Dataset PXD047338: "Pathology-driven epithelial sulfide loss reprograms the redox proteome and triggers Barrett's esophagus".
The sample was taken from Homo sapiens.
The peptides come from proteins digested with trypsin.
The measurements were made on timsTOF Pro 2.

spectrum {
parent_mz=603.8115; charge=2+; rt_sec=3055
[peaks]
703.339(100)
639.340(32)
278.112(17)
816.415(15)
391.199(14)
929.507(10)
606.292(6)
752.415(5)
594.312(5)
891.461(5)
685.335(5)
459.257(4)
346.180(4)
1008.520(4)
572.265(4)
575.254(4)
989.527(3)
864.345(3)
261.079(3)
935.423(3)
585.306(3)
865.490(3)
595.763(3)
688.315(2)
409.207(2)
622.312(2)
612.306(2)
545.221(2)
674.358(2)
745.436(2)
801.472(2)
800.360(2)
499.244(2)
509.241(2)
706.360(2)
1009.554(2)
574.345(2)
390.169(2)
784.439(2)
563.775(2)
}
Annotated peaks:
y4	509.241
y5 +P	606.292
y6 +P	703.339
y7 +L	816.415
y8 +I	929.507
b2 +YN	278.112
b3 +I	391.199
y6-CH4SO	639.340
y6-H2O	685.335
Putative peptide: YNILPPTNM(ox)K, 0.99
PTMs: oxidation on M9; Molecular formula: C54H87N13O16S; Monoisotopic mass: 1205.6114 Da; Precursor error: -2.5 ppm; Protein: Alpha-2-macroglobulin-like protein 1 (A2ML1, A8K2U0); Species: Homo sapiens; Precursor neutral mass: 1205.608 Da; Residues whose order the peaks leave open: Y1-N2, T7-K10